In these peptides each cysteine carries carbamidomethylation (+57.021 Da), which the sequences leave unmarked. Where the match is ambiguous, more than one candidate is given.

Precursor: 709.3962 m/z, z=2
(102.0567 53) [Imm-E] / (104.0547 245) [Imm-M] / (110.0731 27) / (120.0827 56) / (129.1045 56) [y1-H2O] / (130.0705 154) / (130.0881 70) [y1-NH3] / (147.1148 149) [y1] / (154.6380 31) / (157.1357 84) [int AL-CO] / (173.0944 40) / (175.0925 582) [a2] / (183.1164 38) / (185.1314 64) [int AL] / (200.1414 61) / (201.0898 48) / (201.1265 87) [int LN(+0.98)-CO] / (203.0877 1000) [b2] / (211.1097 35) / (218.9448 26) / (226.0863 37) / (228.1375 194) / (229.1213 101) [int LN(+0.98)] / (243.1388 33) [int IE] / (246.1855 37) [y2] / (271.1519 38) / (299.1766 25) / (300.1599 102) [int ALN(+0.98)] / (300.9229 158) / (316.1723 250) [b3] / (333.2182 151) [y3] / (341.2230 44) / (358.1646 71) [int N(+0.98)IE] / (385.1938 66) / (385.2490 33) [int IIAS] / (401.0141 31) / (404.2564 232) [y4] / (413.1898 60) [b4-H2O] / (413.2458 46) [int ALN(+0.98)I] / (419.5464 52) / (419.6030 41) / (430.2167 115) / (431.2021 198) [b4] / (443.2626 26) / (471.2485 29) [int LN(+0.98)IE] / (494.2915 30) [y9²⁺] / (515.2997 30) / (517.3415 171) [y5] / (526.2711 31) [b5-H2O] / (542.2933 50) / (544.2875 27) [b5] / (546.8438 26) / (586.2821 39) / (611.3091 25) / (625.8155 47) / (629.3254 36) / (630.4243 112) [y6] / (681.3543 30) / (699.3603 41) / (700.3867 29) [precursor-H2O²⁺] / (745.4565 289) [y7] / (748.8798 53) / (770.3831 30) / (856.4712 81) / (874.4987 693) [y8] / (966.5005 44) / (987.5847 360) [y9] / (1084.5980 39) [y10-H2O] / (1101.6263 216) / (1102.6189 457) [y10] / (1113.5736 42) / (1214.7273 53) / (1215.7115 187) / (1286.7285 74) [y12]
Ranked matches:
* MALN(+0.98)IEDIIASVK (prob. 0.99)
PTMs: deamidation on N4; Elemental formula: C62H108N14O21S; Calculated mass: 1416.7534 Da; Error: +17.2 ppm; Cleavages seen: 12 of 12; Neutral mass: 1416.778 Da; Residues the ladder does not order: none

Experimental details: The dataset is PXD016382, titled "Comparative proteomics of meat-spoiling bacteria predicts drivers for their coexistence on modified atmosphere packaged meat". The sample: material: bacterial cells; medium: meat simulation medium; time: exponential growth phase. Digestion: trypsin. The spectra come from Q Exactive HF-X, and fragmentation was by HCD.